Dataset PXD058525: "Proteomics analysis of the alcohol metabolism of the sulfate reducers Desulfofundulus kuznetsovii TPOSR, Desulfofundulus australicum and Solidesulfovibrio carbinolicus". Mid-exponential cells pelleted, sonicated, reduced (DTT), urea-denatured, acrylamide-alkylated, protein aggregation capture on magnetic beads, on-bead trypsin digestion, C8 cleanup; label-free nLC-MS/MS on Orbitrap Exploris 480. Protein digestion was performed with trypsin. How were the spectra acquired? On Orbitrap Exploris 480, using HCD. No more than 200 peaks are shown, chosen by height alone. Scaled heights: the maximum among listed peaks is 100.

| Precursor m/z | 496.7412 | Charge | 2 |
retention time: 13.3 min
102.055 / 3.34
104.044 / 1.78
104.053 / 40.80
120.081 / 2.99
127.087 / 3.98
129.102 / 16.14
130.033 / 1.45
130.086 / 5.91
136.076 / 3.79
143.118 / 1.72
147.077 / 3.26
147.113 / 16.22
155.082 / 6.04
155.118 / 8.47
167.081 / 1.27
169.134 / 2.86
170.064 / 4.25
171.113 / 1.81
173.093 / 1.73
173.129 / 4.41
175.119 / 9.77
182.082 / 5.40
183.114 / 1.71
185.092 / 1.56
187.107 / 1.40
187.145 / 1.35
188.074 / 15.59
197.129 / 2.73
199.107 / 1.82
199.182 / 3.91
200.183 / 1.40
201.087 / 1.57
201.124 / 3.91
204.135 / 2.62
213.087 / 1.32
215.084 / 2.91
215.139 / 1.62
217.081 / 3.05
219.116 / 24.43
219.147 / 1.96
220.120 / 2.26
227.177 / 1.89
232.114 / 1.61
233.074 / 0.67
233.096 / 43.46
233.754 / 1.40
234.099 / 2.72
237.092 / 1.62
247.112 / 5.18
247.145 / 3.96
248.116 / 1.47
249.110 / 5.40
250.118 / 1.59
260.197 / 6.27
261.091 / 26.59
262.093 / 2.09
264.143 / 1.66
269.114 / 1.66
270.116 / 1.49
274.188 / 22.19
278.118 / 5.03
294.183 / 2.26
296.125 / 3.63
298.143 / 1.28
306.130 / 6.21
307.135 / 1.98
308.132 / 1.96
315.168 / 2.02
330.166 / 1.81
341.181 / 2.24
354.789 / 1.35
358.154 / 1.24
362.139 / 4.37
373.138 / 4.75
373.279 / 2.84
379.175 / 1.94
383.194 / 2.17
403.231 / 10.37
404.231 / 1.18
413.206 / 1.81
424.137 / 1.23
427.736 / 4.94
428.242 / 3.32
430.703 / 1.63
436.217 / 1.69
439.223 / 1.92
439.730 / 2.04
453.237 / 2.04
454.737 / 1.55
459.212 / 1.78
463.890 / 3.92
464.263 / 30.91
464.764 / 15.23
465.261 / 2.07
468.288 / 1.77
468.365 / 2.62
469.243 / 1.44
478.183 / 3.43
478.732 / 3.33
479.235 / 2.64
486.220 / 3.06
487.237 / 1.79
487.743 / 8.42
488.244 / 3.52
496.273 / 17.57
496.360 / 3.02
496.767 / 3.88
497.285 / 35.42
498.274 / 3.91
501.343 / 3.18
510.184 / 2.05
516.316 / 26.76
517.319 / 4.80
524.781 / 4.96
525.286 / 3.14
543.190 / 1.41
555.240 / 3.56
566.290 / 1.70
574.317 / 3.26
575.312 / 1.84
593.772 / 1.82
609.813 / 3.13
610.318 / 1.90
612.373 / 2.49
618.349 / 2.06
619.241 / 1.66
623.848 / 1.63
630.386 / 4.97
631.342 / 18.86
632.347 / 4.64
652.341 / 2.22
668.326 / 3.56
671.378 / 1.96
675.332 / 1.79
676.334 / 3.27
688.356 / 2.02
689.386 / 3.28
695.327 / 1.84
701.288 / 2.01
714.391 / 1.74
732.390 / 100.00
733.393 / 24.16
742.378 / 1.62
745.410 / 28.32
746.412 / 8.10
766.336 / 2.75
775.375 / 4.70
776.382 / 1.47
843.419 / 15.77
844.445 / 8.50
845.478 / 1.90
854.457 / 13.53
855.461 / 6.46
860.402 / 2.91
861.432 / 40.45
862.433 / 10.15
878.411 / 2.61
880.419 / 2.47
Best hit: METDLEVR
P(correct): 99%
Alternative assignments: none close
Modifications: none
Elemental formula: C40H69N11O16S
Calculated monoisotopic mass: 991.4644 Da
Explained intensity: 43%
Cleavages seen: 7 of 7
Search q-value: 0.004
Precursor neutral mass: 991.468 Da
Termini: one end was not made by the enzyme
Peaks accounted for: 732.39 y6, 233.10 a2, 104.05 immonium M, 861.43 y7, 516.32 y4, 261.09 b2, 733.39 y6+i, 274.19 y2, 631.34 y5, 843.42 y7-H2O, 403.23 y3, 862.43 y7+i, 175.12 y1, 517.32 y4+i, 632.35 y5+i, 362.14 b3, 102.06 immonium E, 217.08 int. TD, 234.10 a2+i, 262.09 b2+i, 701.29 b6-H2O, 330.17 int. TDL, 459.21 int. ETDL, 404.23 y3+i